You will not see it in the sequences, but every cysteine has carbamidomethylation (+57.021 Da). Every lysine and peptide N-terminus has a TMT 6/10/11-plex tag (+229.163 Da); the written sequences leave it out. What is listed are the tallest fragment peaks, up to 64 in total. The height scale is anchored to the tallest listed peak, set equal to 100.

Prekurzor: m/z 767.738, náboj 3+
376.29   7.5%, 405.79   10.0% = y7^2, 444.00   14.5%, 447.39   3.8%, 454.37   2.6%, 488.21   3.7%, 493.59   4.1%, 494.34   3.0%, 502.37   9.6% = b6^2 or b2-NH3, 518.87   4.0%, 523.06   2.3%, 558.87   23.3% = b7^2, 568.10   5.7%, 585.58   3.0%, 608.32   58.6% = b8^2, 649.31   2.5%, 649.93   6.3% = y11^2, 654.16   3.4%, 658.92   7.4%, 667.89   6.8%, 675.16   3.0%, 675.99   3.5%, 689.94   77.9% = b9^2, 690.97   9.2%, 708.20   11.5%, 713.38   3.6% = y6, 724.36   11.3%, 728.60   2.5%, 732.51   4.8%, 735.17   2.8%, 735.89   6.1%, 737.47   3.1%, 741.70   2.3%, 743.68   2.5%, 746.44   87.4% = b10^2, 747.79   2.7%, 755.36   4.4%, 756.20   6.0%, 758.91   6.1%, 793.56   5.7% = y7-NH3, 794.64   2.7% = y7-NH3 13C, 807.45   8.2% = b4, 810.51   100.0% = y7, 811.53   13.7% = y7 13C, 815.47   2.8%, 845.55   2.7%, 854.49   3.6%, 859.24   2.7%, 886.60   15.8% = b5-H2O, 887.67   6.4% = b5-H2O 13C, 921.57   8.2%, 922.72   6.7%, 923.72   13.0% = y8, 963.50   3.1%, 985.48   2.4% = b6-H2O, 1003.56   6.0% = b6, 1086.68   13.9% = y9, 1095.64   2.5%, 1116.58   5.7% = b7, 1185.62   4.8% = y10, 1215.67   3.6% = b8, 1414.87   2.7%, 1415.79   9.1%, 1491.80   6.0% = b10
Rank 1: ECCQPVLVYIPPQAELR (confidence 99%)
PTMs: only the fixed ones; Calculated monoisotopic mass: 2300.1860 Da; Explained intensity: 71%; Bonds covered: 7 of 16; Protein's organism: Homo sapiens

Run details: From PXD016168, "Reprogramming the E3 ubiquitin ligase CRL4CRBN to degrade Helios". Sample source (organism): Homo sapiens. The protein sample was treated with trypsin for digestion. These are CID spectra acquired on Orbitrap Fusion Lumos. Fragment tolerance: 0.5 m/z.